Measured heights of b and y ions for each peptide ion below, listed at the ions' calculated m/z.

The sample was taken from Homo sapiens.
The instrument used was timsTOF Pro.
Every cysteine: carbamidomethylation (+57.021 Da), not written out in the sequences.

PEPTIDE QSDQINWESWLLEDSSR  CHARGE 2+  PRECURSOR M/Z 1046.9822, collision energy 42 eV
459.183,100 b4;
464.210,86 y4;
572.267,53 b5;
593.253,74 y5;
686.310,35 b6;
706.337,39 y6;
819.421,54 y7;
872.390,23 b7;
1005.500,43 y8;
1088.464,57 b9;
1092.532,87 y9;
1221.575,9 y10;
1387.628,56 b11;
1500.712,46 b12

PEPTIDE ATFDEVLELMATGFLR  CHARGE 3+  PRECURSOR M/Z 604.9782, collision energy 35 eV
492.293,93 y4;
564.230,100 b5;
663.298,47 b6;
664.378,56 y6;
776.383,18 b7;
795.418,10 y7

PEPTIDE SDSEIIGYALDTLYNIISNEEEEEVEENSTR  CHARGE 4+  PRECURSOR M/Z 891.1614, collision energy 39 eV
419.141,96 b4;
532.225,78 b5;
735.327,39 y6;
834.395,100 y7;
963.438,37 y8

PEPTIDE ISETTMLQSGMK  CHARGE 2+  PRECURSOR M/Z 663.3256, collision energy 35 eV
422.207,100 y4;
532.261,57 b5;
550.265,45 y5;
663.349,82 y6;
794.390,68 y7;
895.438,27 y8;
996.485,98 y9;
1125.528,78 y10;
1212.560,27 y11

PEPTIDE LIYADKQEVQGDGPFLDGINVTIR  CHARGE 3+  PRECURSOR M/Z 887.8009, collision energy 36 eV
389.251,17 y3;
390.239,52 b3;
488.319,78 y4;
602.362,57 y5;
704.398,38 b6;
709.352,52 b13^2;
715.446,28 y6;
772.468,46 y7;
887.495,62 y8;
945.468,49 b17^2;
1000.579,35 y9;
1060.567,100 b9;
1101.063,56 y20^2;
1136.582,68 y21^2;
1137.076,63 b21^2;
1218.114,89 y22^2;
1301.721,7 y12;
1360.674,14 b12

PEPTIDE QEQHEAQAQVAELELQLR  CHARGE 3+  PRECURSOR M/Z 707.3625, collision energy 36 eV
386.167,47 b3;
416.262,34 y3;
461.704,83 b8^2;
525.734,31 b9^2;
529.346,42 y4;
575.268,60 b10^2;
652.269,36 b5;
658.388,44 y5;
675.308,39 b12^2;
723.306,25 b6;
771.472,100 y6;
851.364,22 b7;
900.515,39 y7;
922.401,35 b8;
971.552,35 y8;
1050.460,38 b9;
1070.620,47 y9

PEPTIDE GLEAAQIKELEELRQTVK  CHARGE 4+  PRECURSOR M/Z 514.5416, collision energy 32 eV
371.193,73 b4;
527.301,78 b10^2;
622.846,58 y10^2;
686.893,81 y11^2;
743.435,52 y12^2;
744.473,36 y6;
873.515,45 y7;
878.502,100 y15^2;
1115.642,18 y9;
1244.684,40 y10

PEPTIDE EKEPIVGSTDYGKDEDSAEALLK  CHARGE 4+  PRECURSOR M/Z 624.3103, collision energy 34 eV
258.145,25 b2;
260.197,84 y2;
387.187,50 b3;
573.361,8 y5;
597.324,73 b5;
644.398,60 y6;
696.393,76 b6;
719.857,95 y13^2;
731.430,45 y7;
777.370,39 y14^2;
871.410,100 y16^2;
975.499,9 y9;
1056.521,46 b10;
1090.526,43 y10